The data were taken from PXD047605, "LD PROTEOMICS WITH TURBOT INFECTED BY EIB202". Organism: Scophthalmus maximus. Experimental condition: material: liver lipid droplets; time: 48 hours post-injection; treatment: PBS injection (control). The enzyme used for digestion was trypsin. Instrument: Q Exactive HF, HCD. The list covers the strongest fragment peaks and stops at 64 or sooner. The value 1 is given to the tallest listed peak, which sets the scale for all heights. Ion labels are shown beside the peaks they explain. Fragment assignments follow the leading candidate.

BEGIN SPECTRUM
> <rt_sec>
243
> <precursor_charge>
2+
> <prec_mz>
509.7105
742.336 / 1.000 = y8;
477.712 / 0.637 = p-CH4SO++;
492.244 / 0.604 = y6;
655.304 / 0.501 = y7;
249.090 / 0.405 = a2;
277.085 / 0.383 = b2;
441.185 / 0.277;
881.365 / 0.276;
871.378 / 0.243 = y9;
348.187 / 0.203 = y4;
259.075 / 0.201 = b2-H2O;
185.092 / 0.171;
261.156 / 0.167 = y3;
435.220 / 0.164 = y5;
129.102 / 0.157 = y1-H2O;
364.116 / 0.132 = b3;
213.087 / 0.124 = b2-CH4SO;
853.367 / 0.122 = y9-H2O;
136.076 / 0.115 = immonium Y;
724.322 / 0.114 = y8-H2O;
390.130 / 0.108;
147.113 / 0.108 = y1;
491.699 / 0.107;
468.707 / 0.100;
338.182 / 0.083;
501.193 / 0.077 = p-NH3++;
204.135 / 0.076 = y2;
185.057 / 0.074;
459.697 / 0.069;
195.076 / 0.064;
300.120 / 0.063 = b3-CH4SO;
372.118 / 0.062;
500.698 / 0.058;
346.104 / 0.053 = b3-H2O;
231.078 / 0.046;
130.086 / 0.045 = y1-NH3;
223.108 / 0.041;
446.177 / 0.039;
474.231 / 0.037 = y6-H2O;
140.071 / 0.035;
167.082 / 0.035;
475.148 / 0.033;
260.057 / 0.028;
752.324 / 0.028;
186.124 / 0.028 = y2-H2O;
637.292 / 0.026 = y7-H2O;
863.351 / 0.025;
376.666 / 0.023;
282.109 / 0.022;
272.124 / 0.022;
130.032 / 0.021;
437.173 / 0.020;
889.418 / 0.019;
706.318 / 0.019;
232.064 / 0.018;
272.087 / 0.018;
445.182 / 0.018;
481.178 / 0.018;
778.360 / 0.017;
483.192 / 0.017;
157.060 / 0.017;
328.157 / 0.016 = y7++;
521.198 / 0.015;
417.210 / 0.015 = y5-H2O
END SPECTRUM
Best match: M(+15.99)ESYGSSGGK
Est. probability: 99%
Other contenders: none
PTMs: oxidation on M1
Precursor mass error: -0.9 ppm
Explained intensity: 74%
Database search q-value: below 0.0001
Order taken from the database: none